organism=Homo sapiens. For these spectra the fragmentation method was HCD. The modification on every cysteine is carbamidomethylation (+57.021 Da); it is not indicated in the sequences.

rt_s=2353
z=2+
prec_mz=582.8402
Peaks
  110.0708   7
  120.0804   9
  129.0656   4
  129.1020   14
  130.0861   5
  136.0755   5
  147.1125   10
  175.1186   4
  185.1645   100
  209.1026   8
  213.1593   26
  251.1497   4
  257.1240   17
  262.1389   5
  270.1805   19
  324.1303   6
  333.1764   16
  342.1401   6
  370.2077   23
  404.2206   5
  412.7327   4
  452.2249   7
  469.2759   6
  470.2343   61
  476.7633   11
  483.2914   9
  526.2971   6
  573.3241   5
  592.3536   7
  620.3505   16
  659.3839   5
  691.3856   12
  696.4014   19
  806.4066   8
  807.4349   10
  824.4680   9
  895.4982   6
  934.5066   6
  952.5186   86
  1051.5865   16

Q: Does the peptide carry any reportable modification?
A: No modifications to list.

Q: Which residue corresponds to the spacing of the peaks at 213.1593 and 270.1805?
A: The distance between the peaks is 57.0212, which fits the residue mass of glycine (G), 57.0215.

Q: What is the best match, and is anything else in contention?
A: IVGAQLIHADK (confident)

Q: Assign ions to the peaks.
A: immonium H (110.07), GA internal (129.07), y1-18 (129.10), y1-17 (130.09), y1 (147.11), a2 (185.16), HA internal (209.10), b2 (213.16), IH internal (251.15), GAQ internal (257.12), y2 (262.14), b3 (270.18), HAD internal (324.13), y3 (333.18), GAQL internal (370.21), y7-17^2 (404.22), y7^2 (412.73), y4-18 (452.22), b5 (469.28), y4 (470.23), y9^2 (476.76), y10^2 (526.30), y6 (696.40), y7-17 (807.43), y7 (824.47), y8 (895.50), y9-18 (934.51), y9 (952.52), y10 (1051.59)

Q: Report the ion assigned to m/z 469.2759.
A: m/z 469.2759, ion b5, the first 5 residues (IVGAQ), charge 1+.

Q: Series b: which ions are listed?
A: b2, b3 and b5.